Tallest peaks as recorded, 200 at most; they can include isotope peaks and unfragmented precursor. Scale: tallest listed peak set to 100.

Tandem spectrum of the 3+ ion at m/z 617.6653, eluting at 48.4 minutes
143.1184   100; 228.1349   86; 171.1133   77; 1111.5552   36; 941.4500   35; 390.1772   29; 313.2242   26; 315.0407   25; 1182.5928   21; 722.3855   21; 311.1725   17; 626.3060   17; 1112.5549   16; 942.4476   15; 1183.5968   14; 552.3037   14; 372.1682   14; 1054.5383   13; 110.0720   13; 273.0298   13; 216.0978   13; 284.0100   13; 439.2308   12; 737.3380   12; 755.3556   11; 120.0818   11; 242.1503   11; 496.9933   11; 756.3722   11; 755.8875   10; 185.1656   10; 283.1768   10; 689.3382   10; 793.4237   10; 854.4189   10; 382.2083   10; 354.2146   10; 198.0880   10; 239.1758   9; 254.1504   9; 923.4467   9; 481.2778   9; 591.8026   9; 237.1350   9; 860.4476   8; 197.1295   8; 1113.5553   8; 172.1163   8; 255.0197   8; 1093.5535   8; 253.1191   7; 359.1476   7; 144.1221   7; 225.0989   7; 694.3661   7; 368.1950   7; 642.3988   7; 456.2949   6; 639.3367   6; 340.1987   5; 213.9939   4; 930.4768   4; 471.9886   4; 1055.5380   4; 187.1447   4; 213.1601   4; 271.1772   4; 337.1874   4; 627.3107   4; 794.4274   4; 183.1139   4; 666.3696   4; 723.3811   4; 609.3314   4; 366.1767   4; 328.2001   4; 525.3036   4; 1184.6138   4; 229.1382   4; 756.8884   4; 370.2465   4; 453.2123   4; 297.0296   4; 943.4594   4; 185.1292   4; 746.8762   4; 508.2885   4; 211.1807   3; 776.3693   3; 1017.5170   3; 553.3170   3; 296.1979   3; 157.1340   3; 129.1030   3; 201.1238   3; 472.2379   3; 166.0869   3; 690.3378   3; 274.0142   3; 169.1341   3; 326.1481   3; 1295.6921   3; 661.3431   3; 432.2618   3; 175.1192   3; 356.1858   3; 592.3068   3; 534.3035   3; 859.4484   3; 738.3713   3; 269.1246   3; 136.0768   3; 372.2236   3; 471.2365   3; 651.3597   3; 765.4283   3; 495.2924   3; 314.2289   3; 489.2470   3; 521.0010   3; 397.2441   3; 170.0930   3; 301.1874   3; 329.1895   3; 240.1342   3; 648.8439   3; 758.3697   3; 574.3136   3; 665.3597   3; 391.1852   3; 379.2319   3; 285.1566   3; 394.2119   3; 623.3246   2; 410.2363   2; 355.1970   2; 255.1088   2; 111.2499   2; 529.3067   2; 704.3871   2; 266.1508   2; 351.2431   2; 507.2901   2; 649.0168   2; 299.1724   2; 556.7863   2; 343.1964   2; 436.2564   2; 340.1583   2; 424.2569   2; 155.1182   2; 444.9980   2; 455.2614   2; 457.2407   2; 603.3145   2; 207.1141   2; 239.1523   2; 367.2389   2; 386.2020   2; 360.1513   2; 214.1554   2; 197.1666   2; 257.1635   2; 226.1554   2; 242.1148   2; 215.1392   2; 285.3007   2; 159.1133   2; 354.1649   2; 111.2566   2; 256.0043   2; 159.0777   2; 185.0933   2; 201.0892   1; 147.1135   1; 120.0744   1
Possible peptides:
1) VAGLGGTLAGLSVEHVHSF 0.99
Modifications: none; Formula: C83H131N23O25; Monoisotopic mass: 1849.9686 Da; Error: +2.9 ppm; Bond coverage: 15 of 18; Measured neutral mass: 1849.974 Da
Peaks accounted for: 166.0869 y1, 253.1191 y2, 390.1772 y3, 489.2470 y4, 626.3060 y5, 755.3556 y6, 854.4189 y7, 941.4500 y8, 1054.5383 y9, 1111.5552 y10, 1182.5928 y11, 591.8026 y11^2, 755.8875 y15^2, 171.1133 b2, 228.1349 b3, 455.2614 b6, 372.1682 y3-H2O, 471.2365 y4-H2O, 737.3380 y6-H2O, 923.4467 y8-H2O, 1093.5535 y10-H2O, 639.3367 y12-H2O^2, 746.8762 y15-H2O^2, 143.1184 a2, 157.1340 int. LA-CO, 159.0777 int. GT, 183.1139 int. LS-H2O, 185.1292 int. LA, 187.1447 int. TL-CO, 197.1295 int. TL-H2O, 198.0880 int. GGT-H2O, 201.1238 int. LS, 215.1392 int. TL, 216.0978 int. GGT, 225.0989 int. HS, 237.1350 int. HV, 242.1503 int. AGL, 285.1566 int. GLGG, 299.1724 int. AGLG, 343.1964 int. GTLA, 366.1767 int. VEH, 453.2123 int. SVEH, 110.0720 imm(H), 120.0818 imm(F), 144.1221 a2+i, 172.1163 b2+i, 229.1382 b3+i, 592.3068 y11^2+i, 627.3107 y5+i, 942.4476 y8+i, 943.4594 y8+2i, 1055.5380 y9+i, 1112.5549 y10+i, 1113.5553 y10+2i, 1183.5968 y11+i

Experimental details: The material is from Homo sapiens. Note that fragmentation was by HCD.